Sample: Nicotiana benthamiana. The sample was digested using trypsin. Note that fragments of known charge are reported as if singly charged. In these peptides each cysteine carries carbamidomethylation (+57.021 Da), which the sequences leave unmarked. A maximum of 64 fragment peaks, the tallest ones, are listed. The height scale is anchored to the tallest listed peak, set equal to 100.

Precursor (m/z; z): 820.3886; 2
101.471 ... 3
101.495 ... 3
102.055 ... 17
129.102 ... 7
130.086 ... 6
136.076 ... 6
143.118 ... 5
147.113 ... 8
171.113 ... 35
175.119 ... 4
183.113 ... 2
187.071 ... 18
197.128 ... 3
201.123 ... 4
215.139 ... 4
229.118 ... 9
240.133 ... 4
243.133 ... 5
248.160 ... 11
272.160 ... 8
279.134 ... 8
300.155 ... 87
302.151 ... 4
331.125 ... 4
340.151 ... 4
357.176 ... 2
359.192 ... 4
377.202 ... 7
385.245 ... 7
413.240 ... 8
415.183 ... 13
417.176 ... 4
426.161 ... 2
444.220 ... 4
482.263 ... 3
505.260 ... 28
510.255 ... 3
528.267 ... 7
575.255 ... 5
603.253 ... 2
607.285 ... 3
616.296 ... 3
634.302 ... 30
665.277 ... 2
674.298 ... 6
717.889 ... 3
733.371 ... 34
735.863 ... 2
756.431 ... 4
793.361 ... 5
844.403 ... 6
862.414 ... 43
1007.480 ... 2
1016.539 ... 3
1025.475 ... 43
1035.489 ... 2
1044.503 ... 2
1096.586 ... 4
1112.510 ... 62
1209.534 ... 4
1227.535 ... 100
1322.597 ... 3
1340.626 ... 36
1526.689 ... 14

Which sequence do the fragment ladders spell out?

Since the precursor at m/z 820.3886 has charge 2+, its neutral mass is 1638.763 Da.

y series read C-terminus first; origin at water plus a proton (19.018):
y1 147.113: +128.095 = K
y2 248.160: +101.047 = T
y3 377.202: +129.042 = E
y? 505.260: +128.058 = a gap that may be Q, or A + G (this step gives no order)
y? 634.302: +129.042 = E
y? 733.371: +99.069 = V
y? 862.414: +129.043 = E
y? 1025.475: +163.061 = Y
y? 1112.510: +87.035 = S
y? 1227.535: +115.025 = D
y? 1340.626: +113.091 = L/I
y? 1526.689: +186.063 = a gap that may be W, or A + D, or E + G (this step gives no order)
From the end of the y ladder to the whole peptide (MH+): 113.08 = L/I

b series, N-terminal end first, starting from the mass of a proton (1.007):
b2 171.113: +170.106 = a gap that may be A + V, or G + L/I (this step gives no order)
b3 300.155: +129.042 = E
b4 413.240: +113.085 = L/I
b5 528.267: +115.027 = D

Between the cleavages of b 171.113 and y 1526.689, by the precursor mass: 57.02 = G

What the steps support is LGELDSYEVE<gap 128.058>ETK; they leave the rest open. Any L could be I.

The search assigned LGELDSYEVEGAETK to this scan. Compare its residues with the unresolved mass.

GA weighs 128.059, for the gap of 128.058.
The peptide's calculated mass is 1638.762 Da.

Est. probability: 0.99
What each peak is: [(147.113, "y1"), (248.160, "y2"), (377.202, "y3"), (505.260, "y5"), (634.302, "y6"), (733.371, "y7"), (862.414, "y8"), (1025.475, "y9"), (1112.510, "y10"), (1227.535, "y11"), (1340.626, "y12"), (1526.689, "y14"), (171.113, "b2"), (300.155, "b3"), (413.240, "b4"), (528.267, "b5"), (129.102, "y1-H2O"), (130.086, "y1-NH3"), (359.192, "y3-H2O"), (616.296, "y6-H2O"), (844.403, "y8-H2O"), (1209.534, "y11-H2O"), (510.255, "b5-H2O"), (143.118, "a2"), (272.160, "a3"), (385.245, "a4"), (187.071, "internal GE"), (201.123, "internal LD-CO"), (215.139, "internal EL-CO"), (229.118, "internal LD"), (243.133, "internal EL"), (357.176, "internal VEGA"), (415.183, "internal GELD"), (102.055, "immonium E"), (136.076, "immonium Y")]